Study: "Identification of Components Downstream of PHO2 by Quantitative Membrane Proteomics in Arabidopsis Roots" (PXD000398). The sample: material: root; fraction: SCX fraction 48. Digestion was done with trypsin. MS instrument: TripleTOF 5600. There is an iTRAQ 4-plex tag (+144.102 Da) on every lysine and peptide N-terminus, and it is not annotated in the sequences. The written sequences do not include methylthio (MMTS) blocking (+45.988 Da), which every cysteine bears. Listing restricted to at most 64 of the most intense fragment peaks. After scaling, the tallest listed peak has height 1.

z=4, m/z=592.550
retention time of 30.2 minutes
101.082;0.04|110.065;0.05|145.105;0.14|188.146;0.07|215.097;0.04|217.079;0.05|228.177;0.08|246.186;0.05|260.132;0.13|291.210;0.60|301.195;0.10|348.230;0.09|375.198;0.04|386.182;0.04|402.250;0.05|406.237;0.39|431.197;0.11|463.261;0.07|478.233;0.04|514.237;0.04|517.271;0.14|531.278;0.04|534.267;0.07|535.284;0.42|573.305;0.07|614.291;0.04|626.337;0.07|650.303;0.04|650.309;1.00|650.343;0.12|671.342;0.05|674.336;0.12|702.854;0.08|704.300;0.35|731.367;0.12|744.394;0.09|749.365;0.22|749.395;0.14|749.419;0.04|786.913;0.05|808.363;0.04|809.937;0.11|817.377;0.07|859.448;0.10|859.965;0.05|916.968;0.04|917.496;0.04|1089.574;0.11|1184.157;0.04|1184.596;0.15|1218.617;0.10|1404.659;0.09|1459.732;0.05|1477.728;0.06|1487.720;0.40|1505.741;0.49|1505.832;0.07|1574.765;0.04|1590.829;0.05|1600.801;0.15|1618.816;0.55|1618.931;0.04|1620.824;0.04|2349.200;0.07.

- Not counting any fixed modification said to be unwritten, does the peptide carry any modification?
  No modifications to list.

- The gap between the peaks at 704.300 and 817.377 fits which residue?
  gap=113.077; residue=leucine or isoleucine (L/I); residue mass=113.084

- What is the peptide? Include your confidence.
  DGNTGDIKEEGTLVDEDK - almost certain

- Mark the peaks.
  260.132 [b1], 291.210 [y1], 375.198 [y5^2], 406.237 [y2], 431.197 [b3], 514.237 [b4-H2O], 517.271 [y3-H2O], 535.284 [y3], 650.309 [y4], 674.336 [b10^2], 702.854 [b11^2], 704.300 [b6], 731.367 [y5-H2O], 817.377 [b7], 859.448 [b14^2], 916.968 [b15^2], 1089.574 [b8], 1218.617 [b9], 1404.659 [b11], 1477.728 [a12], 1487.720 [b12-H2O], 1505.741 [b12], 1590.829 [a13], 1600.801 [b13-H2O], 1618.816 [b13]

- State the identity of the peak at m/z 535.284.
  The signal at m/z 535.284 is annotated y3: the last 3 residues (EDK), charge 1+.

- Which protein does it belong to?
  DEK domain-containing chromatin-associated protein 3 (DEK3, Q9SUA1), residues 175 to 192; the same sequence is also encoded elsewhere (other genes: 4).

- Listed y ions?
  y1, y2, y3, y4 and y5.

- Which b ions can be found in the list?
  b1, b3, b6, b7, b8, b9, b10, b11, b12, b13, b14 and b15.